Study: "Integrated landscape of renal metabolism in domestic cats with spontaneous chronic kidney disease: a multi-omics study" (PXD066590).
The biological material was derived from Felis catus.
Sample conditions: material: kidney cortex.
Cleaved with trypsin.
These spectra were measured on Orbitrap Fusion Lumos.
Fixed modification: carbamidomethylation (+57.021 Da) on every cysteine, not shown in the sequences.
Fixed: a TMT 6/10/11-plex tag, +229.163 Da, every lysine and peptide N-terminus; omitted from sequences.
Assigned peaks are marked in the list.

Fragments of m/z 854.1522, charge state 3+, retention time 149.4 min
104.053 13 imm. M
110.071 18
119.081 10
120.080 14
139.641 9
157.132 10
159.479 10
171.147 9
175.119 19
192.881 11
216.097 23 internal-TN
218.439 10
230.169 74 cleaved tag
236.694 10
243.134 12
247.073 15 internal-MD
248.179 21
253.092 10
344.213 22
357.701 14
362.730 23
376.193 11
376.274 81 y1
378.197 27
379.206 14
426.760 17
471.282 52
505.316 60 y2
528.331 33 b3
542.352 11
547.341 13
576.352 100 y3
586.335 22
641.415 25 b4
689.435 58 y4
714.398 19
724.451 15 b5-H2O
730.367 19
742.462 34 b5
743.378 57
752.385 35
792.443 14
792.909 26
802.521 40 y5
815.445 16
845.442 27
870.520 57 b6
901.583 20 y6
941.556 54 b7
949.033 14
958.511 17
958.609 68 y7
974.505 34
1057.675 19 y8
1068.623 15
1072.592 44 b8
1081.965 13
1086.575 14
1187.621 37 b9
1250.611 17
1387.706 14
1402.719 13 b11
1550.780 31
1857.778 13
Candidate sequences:
1. AVQLTQAMDTNTVGVLLAEK | 99%
Elemental formula: C106[13C]8H196N26[15N]2O35S
Calculated mass: 2559.4348 Da
Intensity explained: 53%
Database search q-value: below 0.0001
Source protein: Protein transport protein Sec31A (SEC31A, A0ABI7YAX8)
Taxon: Felis catus
Neutral mass: 2559.435 Da